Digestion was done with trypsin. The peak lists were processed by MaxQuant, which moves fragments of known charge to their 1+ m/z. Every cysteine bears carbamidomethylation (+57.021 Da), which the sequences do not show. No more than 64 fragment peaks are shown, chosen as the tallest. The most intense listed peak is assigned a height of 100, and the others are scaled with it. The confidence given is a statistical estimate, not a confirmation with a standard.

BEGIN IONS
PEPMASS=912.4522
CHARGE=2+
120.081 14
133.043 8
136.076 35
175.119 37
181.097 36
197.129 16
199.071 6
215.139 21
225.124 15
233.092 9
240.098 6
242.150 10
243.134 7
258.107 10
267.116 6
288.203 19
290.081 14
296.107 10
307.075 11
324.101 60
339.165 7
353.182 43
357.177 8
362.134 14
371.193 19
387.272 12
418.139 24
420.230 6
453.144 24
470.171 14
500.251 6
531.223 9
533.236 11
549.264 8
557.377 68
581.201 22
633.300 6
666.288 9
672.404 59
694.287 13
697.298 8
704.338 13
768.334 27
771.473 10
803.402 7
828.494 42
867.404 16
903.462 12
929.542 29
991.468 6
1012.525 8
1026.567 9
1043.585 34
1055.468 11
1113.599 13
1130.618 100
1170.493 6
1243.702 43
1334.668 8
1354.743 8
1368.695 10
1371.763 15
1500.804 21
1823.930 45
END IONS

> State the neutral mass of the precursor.
1822.890 Da, found by subtracting 1.00728 from the m/z and multiplying the difference by 2.

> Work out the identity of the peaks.
* 133.043 = immonium C(cam)
* 136.076 = immonium Y
* 175.119 = y1
* 240.098 = int. EQ-H2O
* 242.150 = int. QL
* 258.107 = int. EQ
* 288.203 = y2
* 290.081 = int. CE
* 296.107 = a2
* 324.101 = b2
* 353.182 = int. EQL-H2O
* 371.193 = int. EQL
* 387.272 = y3
* 418.139 = int. CEQ
* 453.144 = b3
* 531.223 = int. CEQL
* 557.377 = y5
* 581.201 = b4
* 666.288 = a5
* 672.404 = y6
* 694.287 = b5
* 771.473 = y7
* 828.494 = y8
* 929.542 = y9
* 1026.567 = y10-NH3
* 1043.585 = y10
* 1113.599 = y11-NH3
* 1130.618 = y11
* 1243.702 = y12
* 1354.743 = y13-NH3
* 1371.763 = y13
* 1500.804 = y14

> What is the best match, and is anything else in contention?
{"YCEQLSNTGVN(deam)GLVLR": 0.99}

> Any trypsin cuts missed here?
No.